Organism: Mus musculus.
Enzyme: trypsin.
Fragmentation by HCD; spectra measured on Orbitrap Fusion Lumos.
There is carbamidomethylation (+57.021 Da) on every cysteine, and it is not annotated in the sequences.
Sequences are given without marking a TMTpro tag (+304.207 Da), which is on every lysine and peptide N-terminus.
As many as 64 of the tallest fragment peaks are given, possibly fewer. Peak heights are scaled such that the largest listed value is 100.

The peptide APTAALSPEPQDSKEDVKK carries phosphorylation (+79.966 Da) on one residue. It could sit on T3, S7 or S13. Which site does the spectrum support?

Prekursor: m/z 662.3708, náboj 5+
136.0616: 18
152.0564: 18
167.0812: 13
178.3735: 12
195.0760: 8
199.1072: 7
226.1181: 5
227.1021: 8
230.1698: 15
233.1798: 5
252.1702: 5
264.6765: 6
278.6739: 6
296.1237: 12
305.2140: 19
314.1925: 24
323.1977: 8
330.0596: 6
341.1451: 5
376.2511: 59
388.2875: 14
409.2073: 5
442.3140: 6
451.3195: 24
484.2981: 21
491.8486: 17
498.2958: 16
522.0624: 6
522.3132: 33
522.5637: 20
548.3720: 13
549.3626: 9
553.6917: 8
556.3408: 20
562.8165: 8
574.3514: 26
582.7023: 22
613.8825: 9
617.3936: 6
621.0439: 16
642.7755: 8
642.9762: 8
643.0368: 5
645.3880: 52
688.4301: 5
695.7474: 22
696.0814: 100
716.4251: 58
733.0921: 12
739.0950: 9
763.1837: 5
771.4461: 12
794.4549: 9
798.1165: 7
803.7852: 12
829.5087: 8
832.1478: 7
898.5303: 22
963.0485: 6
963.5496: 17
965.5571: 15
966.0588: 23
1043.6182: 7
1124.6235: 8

S7 fits b3 at 574.3514, b4 at 645.3880 and b5 at 716.4251; the alternative, T3, fails to. ion(s): y7^3 at 582.7023, y8^3 at 621.0439 and y10^3 at 696.0814 | fits: S7 | does not fit: S13. The modification lies on S7, hence APTAALS(ph)PEPQDSKEDVKK.

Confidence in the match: 0.99
Interpreted peaks: 199.1072 = int. PT, 226.1181 = int. PQ, 227.1021 = int. PE, 305.2140 = tag ion, 341.1451 = int. PQD, 376.2511 = b1, 442.3140 = y2^2, 451.3195 = y1, 491.8486 = y3^2, 549.3626 = y4^2, 553.6917 = y6^3, 556.3408 = b3-H2O, 574.3514 = b3, 582.7023 = y7^3, 613.8825 = y5^2, 617.3936 = a4, 621.0439 = y8^3, 642.7755 = precursor-H3PO4^5, 642.9762 = precursor-H3PO4^5 13C, 645.3880 = b4, 688.4301 = a5, 696.0814 = y10^3, 716.4251 = b5, 739.0950 = y11^3, 771.4461 = y12^3, 829.5087 = b6, 898.5303 = b7-H3PO4, 1043.6182 = y10^2, 1124.6235 = b9-H3PO4